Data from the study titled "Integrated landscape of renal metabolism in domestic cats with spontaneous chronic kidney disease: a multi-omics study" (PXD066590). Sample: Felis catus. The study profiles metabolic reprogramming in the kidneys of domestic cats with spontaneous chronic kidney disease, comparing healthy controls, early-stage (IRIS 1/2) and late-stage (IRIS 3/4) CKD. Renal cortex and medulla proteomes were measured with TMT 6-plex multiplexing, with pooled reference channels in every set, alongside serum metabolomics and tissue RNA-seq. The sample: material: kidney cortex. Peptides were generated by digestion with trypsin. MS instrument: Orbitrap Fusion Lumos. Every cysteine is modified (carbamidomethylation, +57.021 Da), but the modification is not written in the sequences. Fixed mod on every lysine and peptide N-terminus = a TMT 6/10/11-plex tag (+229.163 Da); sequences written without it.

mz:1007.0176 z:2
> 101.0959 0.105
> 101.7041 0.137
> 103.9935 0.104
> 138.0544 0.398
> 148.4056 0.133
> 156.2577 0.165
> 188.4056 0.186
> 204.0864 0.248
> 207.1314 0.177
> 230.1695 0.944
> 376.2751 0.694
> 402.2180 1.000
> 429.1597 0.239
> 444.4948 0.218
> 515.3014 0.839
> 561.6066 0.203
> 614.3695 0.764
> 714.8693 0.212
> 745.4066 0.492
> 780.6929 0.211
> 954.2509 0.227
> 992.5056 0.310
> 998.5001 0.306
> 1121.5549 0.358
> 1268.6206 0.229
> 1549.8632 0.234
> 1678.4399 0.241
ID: GDIVMFEGATEEEK
Certainty: 99%
Modified residues: only the fixed ones | Share of listed intensity explained: 63% | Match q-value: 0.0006 | Observed mass: 2012.021 Da | Order taken from the database: G1-D2, G8-E13
Matched peaks:
| m/z | ion |
|---|---|
| 402.2180 | b2 |
| 230.1695 | cleaved tag |
| 515.3014 | b3 |
| 614.3695 | b4 |
| 376.2751 | y1 |
| 745.4066 | b5 |
| 1121.5549 | y8 |
| 992.5056 | y7 |
| 998.5001 | p-NH3^2 |
| 1268.6206 | y9 |